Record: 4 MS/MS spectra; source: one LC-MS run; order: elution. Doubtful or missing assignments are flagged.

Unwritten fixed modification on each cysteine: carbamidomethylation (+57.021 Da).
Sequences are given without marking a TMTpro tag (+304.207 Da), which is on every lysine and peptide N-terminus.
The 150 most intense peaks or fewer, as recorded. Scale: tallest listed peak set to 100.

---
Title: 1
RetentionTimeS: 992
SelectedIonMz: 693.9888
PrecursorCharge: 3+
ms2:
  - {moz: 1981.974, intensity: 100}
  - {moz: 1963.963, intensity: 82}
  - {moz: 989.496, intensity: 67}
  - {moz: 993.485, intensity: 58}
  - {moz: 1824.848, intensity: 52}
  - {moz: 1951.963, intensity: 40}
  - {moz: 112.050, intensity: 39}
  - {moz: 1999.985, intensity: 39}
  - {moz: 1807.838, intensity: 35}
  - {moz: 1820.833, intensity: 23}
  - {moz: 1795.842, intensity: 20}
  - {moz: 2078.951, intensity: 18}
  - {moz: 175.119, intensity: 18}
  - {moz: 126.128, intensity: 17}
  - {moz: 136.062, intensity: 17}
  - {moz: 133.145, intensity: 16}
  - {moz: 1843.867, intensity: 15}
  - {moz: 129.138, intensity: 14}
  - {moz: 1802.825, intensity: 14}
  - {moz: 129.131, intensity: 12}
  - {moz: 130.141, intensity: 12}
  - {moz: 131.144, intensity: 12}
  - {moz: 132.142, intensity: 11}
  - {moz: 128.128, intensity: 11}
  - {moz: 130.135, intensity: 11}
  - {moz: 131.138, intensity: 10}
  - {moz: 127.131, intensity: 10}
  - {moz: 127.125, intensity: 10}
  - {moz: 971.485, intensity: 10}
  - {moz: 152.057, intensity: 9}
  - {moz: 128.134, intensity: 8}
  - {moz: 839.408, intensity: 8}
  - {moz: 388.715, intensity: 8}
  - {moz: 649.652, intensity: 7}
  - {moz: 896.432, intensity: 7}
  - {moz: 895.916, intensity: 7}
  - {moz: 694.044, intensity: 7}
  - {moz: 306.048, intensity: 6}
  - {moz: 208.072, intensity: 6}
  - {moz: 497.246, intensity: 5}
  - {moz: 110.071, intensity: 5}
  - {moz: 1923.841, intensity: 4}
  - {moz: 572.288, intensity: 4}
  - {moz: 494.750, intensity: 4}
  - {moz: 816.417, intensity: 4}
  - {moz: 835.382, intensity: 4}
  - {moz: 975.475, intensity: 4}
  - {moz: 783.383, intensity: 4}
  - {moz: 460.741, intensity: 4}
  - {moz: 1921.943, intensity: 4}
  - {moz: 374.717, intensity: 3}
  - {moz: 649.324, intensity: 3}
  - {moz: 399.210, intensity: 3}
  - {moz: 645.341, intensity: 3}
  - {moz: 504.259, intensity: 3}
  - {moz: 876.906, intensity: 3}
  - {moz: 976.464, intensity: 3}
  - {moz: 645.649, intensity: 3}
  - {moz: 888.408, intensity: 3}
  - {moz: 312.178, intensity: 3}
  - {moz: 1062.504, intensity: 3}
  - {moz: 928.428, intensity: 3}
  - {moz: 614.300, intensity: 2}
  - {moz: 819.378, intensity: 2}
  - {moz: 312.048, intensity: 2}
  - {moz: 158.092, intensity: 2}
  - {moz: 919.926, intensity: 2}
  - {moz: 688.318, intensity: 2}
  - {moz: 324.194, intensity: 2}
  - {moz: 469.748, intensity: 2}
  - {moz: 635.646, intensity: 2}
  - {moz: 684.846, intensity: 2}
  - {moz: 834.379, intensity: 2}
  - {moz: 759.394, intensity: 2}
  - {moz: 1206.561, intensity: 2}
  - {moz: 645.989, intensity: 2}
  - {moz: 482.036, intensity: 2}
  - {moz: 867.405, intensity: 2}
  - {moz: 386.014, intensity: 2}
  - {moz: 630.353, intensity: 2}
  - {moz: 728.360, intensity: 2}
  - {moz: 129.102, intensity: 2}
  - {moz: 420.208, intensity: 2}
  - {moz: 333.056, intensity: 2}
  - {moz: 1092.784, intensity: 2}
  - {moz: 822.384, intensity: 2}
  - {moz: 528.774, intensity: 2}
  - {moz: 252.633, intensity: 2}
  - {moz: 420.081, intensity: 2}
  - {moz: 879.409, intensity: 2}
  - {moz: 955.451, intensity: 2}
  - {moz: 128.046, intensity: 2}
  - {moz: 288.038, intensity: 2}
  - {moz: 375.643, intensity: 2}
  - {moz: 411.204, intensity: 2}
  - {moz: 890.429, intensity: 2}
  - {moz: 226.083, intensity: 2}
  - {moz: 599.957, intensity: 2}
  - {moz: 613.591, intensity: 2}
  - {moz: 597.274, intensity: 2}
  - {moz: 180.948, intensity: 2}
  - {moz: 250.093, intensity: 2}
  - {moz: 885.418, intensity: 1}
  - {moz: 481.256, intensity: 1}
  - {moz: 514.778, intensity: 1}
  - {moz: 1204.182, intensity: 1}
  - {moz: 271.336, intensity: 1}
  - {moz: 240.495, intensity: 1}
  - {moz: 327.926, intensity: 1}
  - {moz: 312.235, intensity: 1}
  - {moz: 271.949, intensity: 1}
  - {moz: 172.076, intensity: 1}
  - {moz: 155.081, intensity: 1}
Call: GREEGSS(ph)PGPQSQSHR 99%
Modifications: phosphorylation on S7
Fragment ions: [(110.071, "H immonium"), (126.128, "tag reporter"), (127.125, "tag reporter"), (127.131, "tag reporter"), (128.128, "tag reporter"), (128.134, "tag reporter"), (129.131, "tag reporter"), (129.138, "tag reporter"), (130.135, "tag reporter"), (130.141, "tag reporter"), (131.138, "tag reporter"), (131.144, "tag reporter"), (132.142, "tag reporter"), (133.145, "tag reporter"), (158.092, "y1-NH3"), (175.119, "y1"), (312.178, "y2"), (324.194, "b3^2"), (388.715, "b4^2"), (399.210, "y3"), (411.204, "y7-H2O^2"), (420.208, "y7^2"), (460.741, "b6^2"), (497.246, "y9^2"), (572.288, "b9-H3PO4^2"), (597.274, "y5-NH3"), (614.300, "y5"), (630.353, "b3-NH3"), (684.846, "b11-H3PO4^2"), (688.318, "parent-NH3^3"), (728.360, "b12-H3PO4^2"), (759.394, "b4-NH3"), (816.417, "b5-NH3"), (822.384, "y7-NH3"), (839.408, "y7"), (879.409, "y8-NH3"), (896.432, "y8"), (975.475, "y9-H2O"), (976.464, "y9-NH3"), (989.496, "b7-H3PO4"), (993.485, "y9"), (1062.504, "y10-H3PO4"), (1206.561, "y12-H3PO4")]

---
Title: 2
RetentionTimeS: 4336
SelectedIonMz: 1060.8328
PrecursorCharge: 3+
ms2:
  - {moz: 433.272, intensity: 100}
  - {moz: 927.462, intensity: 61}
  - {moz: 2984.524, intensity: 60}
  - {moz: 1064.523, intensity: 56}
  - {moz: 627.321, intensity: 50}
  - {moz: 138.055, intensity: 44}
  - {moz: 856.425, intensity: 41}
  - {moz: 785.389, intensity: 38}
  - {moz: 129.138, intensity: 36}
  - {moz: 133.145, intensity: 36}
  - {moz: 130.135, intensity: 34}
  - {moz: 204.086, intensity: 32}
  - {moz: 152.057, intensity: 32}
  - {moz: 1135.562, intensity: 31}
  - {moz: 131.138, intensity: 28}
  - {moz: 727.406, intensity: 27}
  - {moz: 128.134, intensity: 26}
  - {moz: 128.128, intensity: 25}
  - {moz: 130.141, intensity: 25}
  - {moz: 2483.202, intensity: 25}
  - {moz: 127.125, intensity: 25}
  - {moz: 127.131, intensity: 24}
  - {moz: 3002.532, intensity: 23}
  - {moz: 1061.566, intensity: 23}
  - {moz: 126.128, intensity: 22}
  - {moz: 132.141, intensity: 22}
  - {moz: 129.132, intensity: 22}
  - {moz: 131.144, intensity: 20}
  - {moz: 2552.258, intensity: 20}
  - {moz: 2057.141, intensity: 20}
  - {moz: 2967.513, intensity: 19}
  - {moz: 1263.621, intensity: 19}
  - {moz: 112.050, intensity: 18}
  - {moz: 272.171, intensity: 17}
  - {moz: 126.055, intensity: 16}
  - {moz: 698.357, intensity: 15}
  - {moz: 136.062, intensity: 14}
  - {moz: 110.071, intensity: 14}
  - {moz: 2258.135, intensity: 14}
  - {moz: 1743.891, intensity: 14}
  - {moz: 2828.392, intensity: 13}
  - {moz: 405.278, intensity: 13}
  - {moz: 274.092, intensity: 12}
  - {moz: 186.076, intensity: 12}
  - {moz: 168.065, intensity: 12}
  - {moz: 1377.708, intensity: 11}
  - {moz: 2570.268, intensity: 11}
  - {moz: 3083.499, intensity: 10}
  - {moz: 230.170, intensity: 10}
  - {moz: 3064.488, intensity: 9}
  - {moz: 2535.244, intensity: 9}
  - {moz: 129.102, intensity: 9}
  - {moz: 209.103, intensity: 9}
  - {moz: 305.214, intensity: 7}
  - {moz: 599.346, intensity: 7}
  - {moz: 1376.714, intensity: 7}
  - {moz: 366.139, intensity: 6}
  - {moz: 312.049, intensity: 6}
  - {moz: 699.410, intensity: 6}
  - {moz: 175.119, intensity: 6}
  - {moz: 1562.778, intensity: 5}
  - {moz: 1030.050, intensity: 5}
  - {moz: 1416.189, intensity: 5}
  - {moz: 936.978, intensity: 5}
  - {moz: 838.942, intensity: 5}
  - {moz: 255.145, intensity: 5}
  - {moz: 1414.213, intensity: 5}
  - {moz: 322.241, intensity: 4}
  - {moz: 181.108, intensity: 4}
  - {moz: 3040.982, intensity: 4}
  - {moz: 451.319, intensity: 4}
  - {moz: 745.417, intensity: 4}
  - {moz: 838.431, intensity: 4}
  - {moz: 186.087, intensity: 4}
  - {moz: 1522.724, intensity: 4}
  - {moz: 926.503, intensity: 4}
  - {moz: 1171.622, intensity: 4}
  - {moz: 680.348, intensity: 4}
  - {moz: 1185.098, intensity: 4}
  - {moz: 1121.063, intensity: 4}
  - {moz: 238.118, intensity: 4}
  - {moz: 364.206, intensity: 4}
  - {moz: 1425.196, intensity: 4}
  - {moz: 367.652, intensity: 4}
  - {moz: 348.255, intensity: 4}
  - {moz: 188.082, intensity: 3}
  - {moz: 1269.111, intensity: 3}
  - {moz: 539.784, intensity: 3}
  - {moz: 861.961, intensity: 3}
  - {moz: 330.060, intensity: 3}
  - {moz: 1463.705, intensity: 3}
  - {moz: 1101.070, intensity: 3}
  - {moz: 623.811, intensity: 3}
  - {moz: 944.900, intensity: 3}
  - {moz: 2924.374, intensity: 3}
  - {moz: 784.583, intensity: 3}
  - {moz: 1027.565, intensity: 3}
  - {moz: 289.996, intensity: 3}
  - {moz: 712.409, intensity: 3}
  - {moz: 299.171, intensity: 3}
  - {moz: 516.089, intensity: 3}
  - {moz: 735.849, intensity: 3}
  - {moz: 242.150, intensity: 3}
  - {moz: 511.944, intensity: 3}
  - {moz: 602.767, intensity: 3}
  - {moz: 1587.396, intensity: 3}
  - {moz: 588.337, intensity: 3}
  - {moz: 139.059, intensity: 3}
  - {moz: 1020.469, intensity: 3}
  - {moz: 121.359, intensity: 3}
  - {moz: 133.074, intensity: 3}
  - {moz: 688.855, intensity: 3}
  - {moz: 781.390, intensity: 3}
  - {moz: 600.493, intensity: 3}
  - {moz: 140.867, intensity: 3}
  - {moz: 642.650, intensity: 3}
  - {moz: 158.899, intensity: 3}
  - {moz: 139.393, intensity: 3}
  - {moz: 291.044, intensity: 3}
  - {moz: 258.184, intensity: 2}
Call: QPS(ph)QPTTSQS(ph)LGQLQAHAASAPGSNPR 40%; QPSQPTT(ph)SQS(ph)LGQLQAHAASAPGSNPR 15%; QPSQPTTS(ph)QS(ph)LGQLQAHAASAPGSNPR 15%; QPSQPT(ph)TSQS(ph)LGQLQAHAASAPGSNPR 10%
The peaks do not settle the modification site.
Fragment ions under the best match: [(110.071, "H immonium"), (126.128, "tag reporter"), (127.125, "tag reporter"), (127.131, "tag reporter"), (128.128, "tag reporter"), (128.134, "tag reporter"), (129.132, "tag reporter"), (129.138, "tag reporter"), (130.135, "tag reporter"), (130.141, "tag reporter"), (131.138, "tag reporter"), (131.144, "tag reporter"), (132.141, "tag reporter"), (133.145, "tag reporter"), (175.119, "y1"), (181.108, "AH-CO internal"), (186.087, "GQ internal"), (209.103, "AH internal"), (242.150, "QL internal"), (255.145, "y2-NH3"), (272.171, "y2"), (299.171, "LGQ internal"), (305.214, "whole tag"), (405.278, "a1"), (433.272, "b1"), (599.346, "b3-H3PO4"), (627.321, "y6"), (680.348, "y7-H2O"), (688.855, "y14^2"), (698.357, "y7"), (727.406, "b4-H3PO4"), (781.390, "y16^2"), (785.389, "y8"), (856.425, "y9"), (927.462, "y10"), (1020.469, "y20-NH3^2"), (1064.523, "y11"), (1135.562, "y12"), (1263.621, "y13"), (1376.714, "y14"), (1743.891, "y18-H3PO4"), (2258.135, "y23-H3PO4")]

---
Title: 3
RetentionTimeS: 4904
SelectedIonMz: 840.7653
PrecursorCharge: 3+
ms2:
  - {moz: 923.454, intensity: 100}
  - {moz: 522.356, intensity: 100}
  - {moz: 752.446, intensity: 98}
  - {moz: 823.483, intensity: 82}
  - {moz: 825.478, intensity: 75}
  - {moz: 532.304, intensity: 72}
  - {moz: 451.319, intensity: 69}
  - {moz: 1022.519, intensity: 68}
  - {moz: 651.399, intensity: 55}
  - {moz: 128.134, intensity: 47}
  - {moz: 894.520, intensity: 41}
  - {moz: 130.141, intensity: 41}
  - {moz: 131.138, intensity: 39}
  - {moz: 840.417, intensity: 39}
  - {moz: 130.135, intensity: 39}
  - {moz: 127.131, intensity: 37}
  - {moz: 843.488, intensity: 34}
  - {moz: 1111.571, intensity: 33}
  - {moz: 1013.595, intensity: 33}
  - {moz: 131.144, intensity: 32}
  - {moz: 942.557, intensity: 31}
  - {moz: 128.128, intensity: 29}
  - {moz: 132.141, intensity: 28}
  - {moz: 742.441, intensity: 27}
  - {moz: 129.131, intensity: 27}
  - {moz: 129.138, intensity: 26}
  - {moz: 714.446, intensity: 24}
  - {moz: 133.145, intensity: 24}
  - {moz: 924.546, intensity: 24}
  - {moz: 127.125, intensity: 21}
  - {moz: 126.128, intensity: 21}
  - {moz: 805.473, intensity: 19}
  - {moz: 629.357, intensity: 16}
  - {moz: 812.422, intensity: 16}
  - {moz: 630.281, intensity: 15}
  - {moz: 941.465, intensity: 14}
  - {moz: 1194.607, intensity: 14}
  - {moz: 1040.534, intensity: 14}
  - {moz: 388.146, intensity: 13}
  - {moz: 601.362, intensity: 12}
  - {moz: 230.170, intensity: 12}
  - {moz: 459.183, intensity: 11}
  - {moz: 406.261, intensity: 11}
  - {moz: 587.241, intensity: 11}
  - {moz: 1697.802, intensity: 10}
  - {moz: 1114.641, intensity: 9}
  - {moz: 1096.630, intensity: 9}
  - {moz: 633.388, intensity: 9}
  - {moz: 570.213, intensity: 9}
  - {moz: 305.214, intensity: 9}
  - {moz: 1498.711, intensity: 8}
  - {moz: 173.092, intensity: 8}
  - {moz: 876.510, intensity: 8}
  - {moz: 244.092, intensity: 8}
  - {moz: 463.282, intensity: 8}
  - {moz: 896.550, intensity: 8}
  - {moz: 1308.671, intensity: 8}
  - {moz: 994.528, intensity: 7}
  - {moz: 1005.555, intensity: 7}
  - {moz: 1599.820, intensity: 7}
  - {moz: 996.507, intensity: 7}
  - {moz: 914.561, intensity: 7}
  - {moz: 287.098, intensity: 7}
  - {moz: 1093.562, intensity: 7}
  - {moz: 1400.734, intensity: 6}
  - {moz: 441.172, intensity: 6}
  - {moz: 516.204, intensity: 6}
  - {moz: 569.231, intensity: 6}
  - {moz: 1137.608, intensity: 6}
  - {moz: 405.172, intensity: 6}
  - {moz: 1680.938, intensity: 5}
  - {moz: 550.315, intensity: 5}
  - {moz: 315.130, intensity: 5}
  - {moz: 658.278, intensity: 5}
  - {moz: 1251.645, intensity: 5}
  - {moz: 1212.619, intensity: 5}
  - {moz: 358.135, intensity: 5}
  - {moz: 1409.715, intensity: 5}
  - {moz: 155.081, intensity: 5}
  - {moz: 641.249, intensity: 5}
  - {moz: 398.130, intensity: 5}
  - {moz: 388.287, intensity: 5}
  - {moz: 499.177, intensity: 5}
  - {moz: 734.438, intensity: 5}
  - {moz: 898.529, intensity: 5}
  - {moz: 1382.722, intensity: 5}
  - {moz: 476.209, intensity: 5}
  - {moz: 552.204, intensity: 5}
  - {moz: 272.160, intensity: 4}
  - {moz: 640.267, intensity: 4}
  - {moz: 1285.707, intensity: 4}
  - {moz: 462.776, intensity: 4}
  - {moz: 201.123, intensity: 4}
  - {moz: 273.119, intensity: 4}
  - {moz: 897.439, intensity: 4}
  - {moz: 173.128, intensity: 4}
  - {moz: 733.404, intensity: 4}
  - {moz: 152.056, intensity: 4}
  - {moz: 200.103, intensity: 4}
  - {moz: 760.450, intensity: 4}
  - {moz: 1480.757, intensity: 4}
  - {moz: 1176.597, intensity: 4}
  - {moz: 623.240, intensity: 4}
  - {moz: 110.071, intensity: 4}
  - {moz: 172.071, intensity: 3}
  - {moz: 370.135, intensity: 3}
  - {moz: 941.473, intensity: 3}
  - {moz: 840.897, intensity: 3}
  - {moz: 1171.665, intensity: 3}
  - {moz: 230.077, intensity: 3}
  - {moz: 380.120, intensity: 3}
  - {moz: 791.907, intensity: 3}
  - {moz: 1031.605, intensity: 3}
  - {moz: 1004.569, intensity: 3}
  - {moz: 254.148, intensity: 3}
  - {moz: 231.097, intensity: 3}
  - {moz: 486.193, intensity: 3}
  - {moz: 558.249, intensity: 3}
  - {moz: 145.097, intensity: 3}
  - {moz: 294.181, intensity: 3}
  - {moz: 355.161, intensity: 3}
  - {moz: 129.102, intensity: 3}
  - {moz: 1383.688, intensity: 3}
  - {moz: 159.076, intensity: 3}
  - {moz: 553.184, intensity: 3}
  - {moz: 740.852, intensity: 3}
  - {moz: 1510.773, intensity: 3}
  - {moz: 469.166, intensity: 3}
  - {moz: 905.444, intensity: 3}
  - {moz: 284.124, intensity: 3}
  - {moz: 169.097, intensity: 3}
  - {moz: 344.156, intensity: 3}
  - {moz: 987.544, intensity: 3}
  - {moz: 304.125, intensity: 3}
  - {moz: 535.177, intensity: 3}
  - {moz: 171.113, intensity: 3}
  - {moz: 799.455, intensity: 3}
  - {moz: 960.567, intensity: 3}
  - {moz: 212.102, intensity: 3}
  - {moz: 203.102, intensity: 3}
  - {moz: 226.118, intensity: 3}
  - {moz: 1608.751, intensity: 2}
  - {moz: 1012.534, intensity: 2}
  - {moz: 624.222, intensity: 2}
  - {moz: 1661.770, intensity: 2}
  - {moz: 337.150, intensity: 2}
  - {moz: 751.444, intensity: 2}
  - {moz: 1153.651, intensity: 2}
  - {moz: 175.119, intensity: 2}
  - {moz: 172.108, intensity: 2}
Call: TGS(ph)PLTVATGNDQAATEAK 99%
Modifications: phosphorylation on S3
Fragment ions: [(126.128, "tag reporter"), (127.125, "tag reporter"), (127.131, "tag reporter"), (128.128, "tag reporter"), (128.134, "tag reporter"), (129.131, "tag reporter"), (129.138, "tag reporter"), (130.135, "tag reporter"), (130.141, "tag reporter"), (131.138, "tag reporter"), (131.144, "tag reporter"), (132.141, "tag reporter"), (133.145, "tag reporter"), (145.097, "AT-CO internal"), (155.081, "AT-H2O internal"), (159.076, "TG internal"), (171.113, "VA internal"), (172.071, "GN internal"), (172.108, "QA-CO internal"), (173.092, "AT internal"), (173.128, "TV-CO internal"), (200.103, "QA internal"), (201.123, "TV internal"), (203.102, "TE-CO internal"), (230.077, "ND internal"), (231.097, "TE internal"), (244.092, "DQ internal"), (254.148, "TVA-H2O internal"), (272.160, "TVA internal"), (273.119, "TGN internal"), (287.098, "GND internal"), (305.214, "whole tag"), (315.130, "DQA internal"), (344.156, "ATGN internal"), (358.135, "NDQ internal"), (388.146, "TGND internal"), (406.261, "b1"), (451.319, "y1"), (463.282, "b2"), (522.356, "y2"), (532.304, "b3-H3PO4"), (629.357, "b4-H3PO4"), (630.281, "b3"), (633.388, "y3-H2O"), (651.399, "y3"), (734.438, "y4-H2O"), (742.441, "b5-H3PO4"), (752.446, "y4"), (805.473, "y5-H2O"), (823.483, "y5"), (843.488, "b6-H3PO4"), (876.510, "y6-H2O"), (894.520, "y6"), (923.454, "b6-H2O"), (941.465, "b6"), (942.557, "b7-H3PO4"), (1004.569, "y7-H2O"), (1005.555, "y7-NH3"), (1012.534, "a7"), (1013.595, "b8-H3PO4"), (1022.519, "b7-H2O"), (1040.534, "b7"), (1093.562, "b8-H2O"), (1111.571, "b8"), (1114.641, "b9-H3PO4"), (1137.608, "y8"), (1171.665, "b10-H3PO4"), (1194.607, "b9-H2O"), (1212.619, "b9"), (1251.645, "y9"), (1285.707, "b11-H3PO4"), (1308.671, "y10"), (1383.688, "b11"), (1400.734, "b12-H3PO4"), (1409.715, "y11"), (1480.757, "y12"), (1498.711, "b12"), (1599.820, "b14-H3PO4"), (1608.751, "b13-H2O"), (1697.802, "b14")]

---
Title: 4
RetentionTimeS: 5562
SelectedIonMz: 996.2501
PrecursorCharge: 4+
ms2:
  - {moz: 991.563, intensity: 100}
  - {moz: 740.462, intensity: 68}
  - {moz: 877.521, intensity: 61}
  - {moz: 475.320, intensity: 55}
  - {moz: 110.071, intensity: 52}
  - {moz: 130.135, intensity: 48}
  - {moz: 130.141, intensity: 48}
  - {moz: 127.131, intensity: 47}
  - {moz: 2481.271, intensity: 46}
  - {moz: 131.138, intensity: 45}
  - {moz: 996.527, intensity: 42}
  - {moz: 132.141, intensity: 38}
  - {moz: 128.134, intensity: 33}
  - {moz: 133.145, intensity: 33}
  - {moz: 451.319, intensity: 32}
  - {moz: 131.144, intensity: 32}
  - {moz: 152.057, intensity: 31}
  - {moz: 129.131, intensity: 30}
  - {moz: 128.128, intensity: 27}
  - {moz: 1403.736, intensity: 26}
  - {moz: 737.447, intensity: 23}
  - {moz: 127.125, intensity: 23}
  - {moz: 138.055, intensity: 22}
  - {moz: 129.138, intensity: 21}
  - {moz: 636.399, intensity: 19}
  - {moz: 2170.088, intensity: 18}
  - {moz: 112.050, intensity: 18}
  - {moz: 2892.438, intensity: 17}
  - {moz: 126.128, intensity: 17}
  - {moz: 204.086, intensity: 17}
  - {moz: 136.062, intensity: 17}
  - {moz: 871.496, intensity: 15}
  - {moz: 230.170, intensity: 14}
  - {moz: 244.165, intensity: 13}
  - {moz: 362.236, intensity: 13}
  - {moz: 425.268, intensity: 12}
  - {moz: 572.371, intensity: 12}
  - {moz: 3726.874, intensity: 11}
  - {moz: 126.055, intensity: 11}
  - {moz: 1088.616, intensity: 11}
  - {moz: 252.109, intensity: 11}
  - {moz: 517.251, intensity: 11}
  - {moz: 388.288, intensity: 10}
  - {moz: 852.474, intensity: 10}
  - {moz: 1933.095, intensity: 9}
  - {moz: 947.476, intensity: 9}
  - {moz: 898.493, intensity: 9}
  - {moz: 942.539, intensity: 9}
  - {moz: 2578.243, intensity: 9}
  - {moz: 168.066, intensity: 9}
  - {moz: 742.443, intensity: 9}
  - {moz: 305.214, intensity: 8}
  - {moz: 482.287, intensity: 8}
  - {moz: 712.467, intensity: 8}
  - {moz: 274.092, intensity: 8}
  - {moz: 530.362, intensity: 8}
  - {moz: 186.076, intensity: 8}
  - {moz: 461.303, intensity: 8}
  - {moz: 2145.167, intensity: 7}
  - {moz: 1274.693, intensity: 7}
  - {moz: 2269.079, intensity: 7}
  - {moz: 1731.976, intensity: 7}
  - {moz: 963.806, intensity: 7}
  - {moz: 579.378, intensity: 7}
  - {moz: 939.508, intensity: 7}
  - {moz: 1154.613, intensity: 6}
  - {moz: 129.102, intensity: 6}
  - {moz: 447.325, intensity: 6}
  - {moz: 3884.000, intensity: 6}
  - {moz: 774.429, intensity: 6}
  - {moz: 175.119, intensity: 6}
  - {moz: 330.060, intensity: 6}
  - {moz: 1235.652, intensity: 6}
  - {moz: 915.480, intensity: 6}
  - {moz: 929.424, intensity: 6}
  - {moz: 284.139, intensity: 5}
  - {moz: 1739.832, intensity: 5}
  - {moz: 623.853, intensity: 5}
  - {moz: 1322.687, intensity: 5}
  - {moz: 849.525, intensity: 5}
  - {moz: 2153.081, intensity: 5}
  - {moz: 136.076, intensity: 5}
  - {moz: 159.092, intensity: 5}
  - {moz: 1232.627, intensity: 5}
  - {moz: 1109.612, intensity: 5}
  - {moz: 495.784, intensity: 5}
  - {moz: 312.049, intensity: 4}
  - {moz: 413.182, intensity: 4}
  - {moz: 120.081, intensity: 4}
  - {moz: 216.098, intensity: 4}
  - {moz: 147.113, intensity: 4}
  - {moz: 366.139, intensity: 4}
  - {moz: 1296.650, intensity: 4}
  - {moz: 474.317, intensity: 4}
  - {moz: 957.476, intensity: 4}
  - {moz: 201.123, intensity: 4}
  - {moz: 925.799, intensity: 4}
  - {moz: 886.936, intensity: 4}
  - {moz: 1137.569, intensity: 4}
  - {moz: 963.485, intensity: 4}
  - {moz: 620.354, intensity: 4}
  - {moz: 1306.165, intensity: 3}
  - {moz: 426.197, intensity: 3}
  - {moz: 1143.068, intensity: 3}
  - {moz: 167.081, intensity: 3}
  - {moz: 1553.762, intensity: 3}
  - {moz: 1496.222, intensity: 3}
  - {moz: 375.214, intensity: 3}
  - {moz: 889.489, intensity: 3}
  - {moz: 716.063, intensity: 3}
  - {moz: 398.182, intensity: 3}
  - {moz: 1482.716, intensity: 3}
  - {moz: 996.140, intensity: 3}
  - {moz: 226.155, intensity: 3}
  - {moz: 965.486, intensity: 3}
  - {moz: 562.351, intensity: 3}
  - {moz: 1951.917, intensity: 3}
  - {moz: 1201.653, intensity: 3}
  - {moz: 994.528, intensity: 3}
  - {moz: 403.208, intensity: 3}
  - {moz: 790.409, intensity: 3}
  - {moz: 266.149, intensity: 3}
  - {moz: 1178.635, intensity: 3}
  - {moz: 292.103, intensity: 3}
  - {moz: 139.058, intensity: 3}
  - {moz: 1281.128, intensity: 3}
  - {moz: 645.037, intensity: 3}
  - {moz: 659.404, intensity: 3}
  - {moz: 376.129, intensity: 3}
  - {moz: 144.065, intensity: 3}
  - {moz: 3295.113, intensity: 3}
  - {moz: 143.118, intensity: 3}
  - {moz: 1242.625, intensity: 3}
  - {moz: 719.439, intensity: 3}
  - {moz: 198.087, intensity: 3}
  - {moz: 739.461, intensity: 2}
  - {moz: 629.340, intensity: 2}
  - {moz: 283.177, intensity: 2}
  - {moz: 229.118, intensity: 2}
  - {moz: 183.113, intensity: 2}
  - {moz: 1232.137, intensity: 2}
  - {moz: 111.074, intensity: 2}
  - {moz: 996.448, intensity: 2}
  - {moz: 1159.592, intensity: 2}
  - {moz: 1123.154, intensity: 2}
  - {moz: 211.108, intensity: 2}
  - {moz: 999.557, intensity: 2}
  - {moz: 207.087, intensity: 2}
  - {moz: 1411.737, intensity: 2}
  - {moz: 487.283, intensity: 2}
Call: GLPPAHNPWEPKPDWACSGS(ph)LGSDTGQK 80%; GLPPAHNPWEPKPDWACS(ph)GSLGSDTGQK 15%
The peaks do not settle the modification site.
Fragment ions under the best match: [(110.071, "H immonium"), (111.074, "H immonium isotope"), (126.128, "tag reporter"), (127.125, "tag reporter"), (127.131, "tag reporter"), (128.128, "tag reporter"), (128.134, "tag reporter"), (129.131, "tag reporter"), (129.138, "tag reporter"), (130.135, "tag reporter"), (130.141, "tag reporter"), (131.138, "tag reporter"), (131.144, "tag reporter"), (132.141, "tag reporter"), (133.145, "tag reporter"), (159.092, "W immonium"), (252.109, "HN internal"), (266.149, "PPA internal"), (284.139, "PW internal"), (305.214, "whole tag"), (362.236, "b1"), (376.129, "ACSG internal"), (398.182, "NPW internal"), (403.208, "PPAH internal"), (413.182, "PWE internal"), (447.325, "a2"), (451.319, "y1"), (475.320, "b2"), (487.283, "b7-H2O^2"), (517.251, "PPAHN internal"), (530.362, "PK internal"), (562.351, "y2-NH3"), (572.371, "b3"), (579.378, "y2"), (629.340, "b9-NH3^2"), (636.399, "y3"), (645.037, "b12^3"), (659.404, "EPK internal"), (712.467, "a5"), (719.439, "y4-H2O"), (737.447, "y4"), (740.462, "b5"), (742.443, "PKPD internal"), (849.525, "a6"), (852.474, "y5"), (877.521, "b6"), (939.508, "y6"), (942.539, "PWEPK internal"), (991.563, "b7"), (999.557, "PKPDWA internal"), (1088.616, "b8"), (1109.612, "y8"), (1178.635, "y9-H3PO4"), (1201.653, "b16^2"), (1235.652, "y10-H3PO4"), (1274.693, "b9"), (1281.128, "y18-H2O^2"), (1322.687, "y11-H3PO4"), (1403.736, "b10"), (1482.716, "y12-H3PO4"), (1496.222, "y21^2"), (1553.762, "y13-H3PO4"), (1739.832, "y14-H3PO4"), (1933.095, "b12"), (1951.917, "y16-H3PO4"), (2145.167, "b14"), (2481.271, "y18-H3PO4")]

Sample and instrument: The sample analysed here came from Rattus norvegicus. Sample conditions: material: hippocampus; time: young adult (8 weeks old at start); extract: phosphopeptide enrichment; tmt mix: ethanol gavage and water gavage rats; fraction: 10. The enzyme used for digestion was trypsin. The instrument used was Q Exactive HF.